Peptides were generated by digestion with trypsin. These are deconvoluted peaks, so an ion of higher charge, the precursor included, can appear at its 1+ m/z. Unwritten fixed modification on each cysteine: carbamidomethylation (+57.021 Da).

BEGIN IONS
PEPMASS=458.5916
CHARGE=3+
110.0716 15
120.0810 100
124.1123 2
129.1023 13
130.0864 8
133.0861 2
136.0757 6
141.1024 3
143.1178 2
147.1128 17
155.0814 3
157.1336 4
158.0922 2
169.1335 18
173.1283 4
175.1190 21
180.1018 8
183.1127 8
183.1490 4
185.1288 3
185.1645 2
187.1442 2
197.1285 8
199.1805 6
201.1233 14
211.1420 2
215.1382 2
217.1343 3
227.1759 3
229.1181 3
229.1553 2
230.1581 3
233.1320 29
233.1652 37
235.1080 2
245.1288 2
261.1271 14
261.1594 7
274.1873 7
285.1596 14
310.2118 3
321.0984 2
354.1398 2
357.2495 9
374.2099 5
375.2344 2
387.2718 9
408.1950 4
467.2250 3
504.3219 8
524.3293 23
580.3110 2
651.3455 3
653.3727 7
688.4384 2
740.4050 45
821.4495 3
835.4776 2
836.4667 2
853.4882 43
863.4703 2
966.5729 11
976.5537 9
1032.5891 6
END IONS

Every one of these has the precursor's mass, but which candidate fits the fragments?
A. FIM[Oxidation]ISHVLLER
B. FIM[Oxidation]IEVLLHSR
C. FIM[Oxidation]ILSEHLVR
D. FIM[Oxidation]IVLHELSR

Option C, FIM[Oxidation]ILSEHLVR.

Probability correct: 0.99
Peak assignments: 110.07 -> immonium H, 120.08 -> immonium F, 158.09 -> y1-17, 173.13 -> int LS-28, 175.12 -> y1, 183.11 -> int LS-18, 199.18 -> int IL-28, 201.12 -> int LS, 227.18 -> int IL, 233.13 -> int IM[Oxidation]-28, 233.17 -> a2, 261.13 -> int IM[Oxidation], 261.16 -> b2, 274.19 -> y2, 354.14 -> int SEH, 374.21 -> int IM[Oxidation]I, 387.27 -> y3, 408.20 -> b3, 467.23 -> int LSEH, 524.33 -> y4, 653.37 -> y5, 740.41 -> y6, 835.48 -> y7-18, 836.47 -> y7-17, 853.49 -> y7, 966.57 -> y8